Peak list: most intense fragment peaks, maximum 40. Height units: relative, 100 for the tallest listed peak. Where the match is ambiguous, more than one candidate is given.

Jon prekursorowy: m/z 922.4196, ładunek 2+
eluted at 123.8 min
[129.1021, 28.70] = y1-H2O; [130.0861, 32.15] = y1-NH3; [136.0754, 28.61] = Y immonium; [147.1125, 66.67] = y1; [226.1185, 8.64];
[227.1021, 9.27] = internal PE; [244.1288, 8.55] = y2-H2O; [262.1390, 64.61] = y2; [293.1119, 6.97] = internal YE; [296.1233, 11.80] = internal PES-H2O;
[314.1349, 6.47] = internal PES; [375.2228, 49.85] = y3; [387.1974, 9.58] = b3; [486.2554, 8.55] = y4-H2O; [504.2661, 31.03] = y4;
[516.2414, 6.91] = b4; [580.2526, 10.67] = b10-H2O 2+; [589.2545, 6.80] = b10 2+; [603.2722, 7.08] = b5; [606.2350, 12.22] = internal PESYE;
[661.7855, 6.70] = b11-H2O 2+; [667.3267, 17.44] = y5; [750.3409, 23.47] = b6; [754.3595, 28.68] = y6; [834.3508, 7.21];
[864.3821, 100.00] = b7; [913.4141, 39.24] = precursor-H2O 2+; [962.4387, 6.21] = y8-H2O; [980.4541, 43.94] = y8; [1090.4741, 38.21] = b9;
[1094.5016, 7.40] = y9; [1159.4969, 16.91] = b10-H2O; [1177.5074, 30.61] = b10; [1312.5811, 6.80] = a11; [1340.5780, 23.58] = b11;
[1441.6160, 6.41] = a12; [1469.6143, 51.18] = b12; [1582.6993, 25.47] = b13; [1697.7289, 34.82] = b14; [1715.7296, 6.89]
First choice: [Acetyl]-STRESFNPESYELDK, probability 99%
PTMs: acetylation on the N-terminus
Formula: C79H118N20O31
Theoretical neutral mass: 1842.8272 Da
Intensity explained: 98%
Bond coverage: 11 of 14
Neutral mass: 1842.825 Da

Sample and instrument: The sample was sourced from Homo sapiens. The sample: material: colorectal tissue, microdissected cells (FFPE); clinical group: normal mucosa. The peptides result from digestion with trypsin. Peptides were fragmented with HCD.